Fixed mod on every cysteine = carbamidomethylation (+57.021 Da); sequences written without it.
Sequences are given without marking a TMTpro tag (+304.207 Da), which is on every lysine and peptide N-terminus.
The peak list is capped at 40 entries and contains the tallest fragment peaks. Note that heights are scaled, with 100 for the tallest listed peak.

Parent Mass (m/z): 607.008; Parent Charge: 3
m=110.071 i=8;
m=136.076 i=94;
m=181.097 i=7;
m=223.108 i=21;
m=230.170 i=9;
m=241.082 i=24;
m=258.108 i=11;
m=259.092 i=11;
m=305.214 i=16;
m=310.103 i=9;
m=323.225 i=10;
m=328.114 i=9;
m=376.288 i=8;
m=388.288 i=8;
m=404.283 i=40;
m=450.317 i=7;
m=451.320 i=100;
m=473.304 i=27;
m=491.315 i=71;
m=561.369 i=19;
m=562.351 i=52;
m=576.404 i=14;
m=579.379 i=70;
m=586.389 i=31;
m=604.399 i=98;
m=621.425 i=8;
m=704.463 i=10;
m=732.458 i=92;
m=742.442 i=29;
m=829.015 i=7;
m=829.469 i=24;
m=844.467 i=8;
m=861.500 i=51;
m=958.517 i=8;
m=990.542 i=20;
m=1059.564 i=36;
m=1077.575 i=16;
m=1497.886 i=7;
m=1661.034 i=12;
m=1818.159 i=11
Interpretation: VSLQEESYQK 0.99
Mods: only the fixed ones
Elemental formula: C68[13C]14H133N15[15N]4O26
Calculated mass: 1818.0020 Da
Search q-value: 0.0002
Source protein: 3',5'-cyclic-AMP phosphodiesterase 4B (Pde4b, P14646)
Organism: Rattus norvegicus
Observed mass: 1818.002 Da
Fragment matches:
- y1, 451.32
- b3, 604.40
- immonium Y, 136.08
- b4, 732.46
- b2, 491.32
- y2, 579.38
- y2-NH3, 562.35
- b5, 861.50
- b1, 404.28
- b7-H2O, 1059.56
- b3-H2O, 586.39
- y3, 742.44
- b2-H2O, 473.30
- y4, 829.47
- internal-EE-H2O, 241.08
- b6, 990.54
- y2-H2O, 561.37
- intact tag, 305.21
- b7, 1077.58
- a3, 576.40
- internal-EE, 259.09
- internal-QE, 258.11
- a4, 704.46
- a1, 376.29
- y5, 958.52
- b5-NH3, 844.47

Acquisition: Species sampled: Rattus norvegicus. Conditions of this sample: material: hippocampus; time: aged (70 weeks old at start); tmt mix: ethanol gavage and water gavage rats; fraction: 24. Enzymatic digestion was performed using trypsin. What were the spectra measured on? Q Exactive HF.